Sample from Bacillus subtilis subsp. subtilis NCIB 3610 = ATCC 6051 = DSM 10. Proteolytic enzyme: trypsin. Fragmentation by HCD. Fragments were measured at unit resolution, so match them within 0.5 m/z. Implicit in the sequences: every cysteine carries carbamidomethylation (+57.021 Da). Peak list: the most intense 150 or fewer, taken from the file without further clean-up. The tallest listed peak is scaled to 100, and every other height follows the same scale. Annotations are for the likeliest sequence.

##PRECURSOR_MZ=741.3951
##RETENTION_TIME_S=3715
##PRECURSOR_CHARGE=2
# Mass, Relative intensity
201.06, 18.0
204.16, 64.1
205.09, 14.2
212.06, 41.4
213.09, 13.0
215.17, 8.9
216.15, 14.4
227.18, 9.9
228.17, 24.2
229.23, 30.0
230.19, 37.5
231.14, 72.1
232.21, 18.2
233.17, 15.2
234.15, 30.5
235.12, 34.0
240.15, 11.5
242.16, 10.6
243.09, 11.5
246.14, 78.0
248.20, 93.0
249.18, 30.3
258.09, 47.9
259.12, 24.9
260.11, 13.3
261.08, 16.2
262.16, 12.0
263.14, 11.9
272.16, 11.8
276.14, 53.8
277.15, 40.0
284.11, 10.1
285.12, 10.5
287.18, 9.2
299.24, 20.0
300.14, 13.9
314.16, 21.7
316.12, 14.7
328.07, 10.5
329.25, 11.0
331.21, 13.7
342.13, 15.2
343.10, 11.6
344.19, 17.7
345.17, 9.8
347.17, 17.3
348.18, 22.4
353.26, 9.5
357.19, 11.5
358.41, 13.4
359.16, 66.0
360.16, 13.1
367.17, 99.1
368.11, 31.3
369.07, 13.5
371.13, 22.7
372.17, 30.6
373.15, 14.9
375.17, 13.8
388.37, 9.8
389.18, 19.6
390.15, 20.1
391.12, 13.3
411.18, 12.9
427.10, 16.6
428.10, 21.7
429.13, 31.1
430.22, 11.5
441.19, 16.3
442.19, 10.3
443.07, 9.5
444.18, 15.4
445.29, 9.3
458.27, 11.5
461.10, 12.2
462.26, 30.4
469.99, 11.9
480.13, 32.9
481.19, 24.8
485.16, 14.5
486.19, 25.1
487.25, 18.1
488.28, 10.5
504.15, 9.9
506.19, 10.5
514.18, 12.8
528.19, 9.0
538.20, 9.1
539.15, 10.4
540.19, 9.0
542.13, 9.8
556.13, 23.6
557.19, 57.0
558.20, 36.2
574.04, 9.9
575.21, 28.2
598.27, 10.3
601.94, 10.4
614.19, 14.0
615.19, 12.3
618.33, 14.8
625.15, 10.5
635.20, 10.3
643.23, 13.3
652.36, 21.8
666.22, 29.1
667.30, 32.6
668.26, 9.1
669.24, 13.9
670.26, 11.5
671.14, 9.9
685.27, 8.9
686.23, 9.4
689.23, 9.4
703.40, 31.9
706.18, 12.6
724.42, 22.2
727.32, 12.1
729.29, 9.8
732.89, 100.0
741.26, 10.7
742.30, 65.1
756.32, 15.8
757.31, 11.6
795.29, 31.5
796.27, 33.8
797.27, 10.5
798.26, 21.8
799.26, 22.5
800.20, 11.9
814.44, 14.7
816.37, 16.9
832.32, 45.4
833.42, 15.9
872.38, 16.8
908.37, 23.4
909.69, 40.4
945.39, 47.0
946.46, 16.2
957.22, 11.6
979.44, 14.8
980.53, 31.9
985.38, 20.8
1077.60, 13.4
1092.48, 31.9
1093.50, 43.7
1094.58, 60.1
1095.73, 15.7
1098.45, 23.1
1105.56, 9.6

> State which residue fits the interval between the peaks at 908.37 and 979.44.
The spacing of 71.07 matches alanine (A), whose residue mass is 71.04.

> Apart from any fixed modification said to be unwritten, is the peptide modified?
No, none to report.

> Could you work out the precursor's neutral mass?
In daltons, 1480.776, from (m/z − 1.00728) × 2.

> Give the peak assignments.
204.16 [y2] | 367.17 [y3] | 480.13 [y4] | 795.29 [y6] | 908.37 [y7] | 979.44 [y8] | 1093.50 [y9] | 276.14 [b2] | 389.18 [b3] | 816.37 [b7] | 462.26 [y4-H2O] | 258.09 [b2-H2O] | 372.17 [b3-NH3] | 486.19 [b4-NH3] | 248.20 [a2] | 368.11 [y3 isotope]

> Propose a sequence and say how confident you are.
QFINALEWLYGK
Estimated probability: 99%

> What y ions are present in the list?
y2, y3, y4, y6, y7, y8 and y9.

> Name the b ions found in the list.
b2, b3 and b7.